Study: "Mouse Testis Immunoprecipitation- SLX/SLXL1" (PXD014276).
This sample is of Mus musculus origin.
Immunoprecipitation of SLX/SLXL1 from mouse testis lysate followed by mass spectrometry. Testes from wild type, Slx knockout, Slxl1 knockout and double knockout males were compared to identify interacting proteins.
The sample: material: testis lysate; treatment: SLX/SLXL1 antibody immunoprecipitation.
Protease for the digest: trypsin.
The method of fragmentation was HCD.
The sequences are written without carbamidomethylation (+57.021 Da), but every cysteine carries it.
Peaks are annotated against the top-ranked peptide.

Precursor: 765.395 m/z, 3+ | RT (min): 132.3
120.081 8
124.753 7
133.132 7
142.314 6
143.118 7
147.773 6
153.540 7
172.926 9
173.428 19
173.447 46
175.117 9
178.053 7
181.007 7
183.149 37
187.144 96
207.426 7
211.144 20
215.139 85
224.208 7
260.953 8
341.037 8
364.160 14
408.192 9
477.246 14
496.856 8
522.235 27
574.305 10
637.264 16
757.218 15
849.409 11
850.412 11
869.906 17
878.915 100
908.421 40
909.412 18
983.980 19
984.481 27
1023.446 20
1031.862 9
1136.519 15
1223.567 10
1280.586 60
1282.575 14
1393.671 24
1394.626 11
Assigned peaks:
y1	175.117
y4	522.235
y5	637.264
y8	908.421
y9	1023.446
y10	1136.519
y11	1223.567
y12	1280.586
y13	1393.671
y16++	878.915
y18++	983.980
b2	215.139
y16-H2O++	869.906
a2	187.144
int(LP-CO)	183.149
int(LP)	211.144
int(PEH)	364.160
int(IPEH)	477.246
int(PIPEH)	574.305
y18++ 13C	984.481
Match: TLLPIPEHLGSLDGTLDSMER
Estimated probability: 0.99
Modifications: none
Chemical formula: C99H164N26O34S
Backbone bonds with an ion: 12 of 20
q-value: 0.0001
Source protein: Dynein axonemal heavy chain 17 (Dnah17, Q69Z23)
Protein positions: 157-177
Precursor neutral mass: 2293.163 Da
Order not shown by the fragments: T1-L2, P4-I5, P6-H8, G14-L16, S18-E20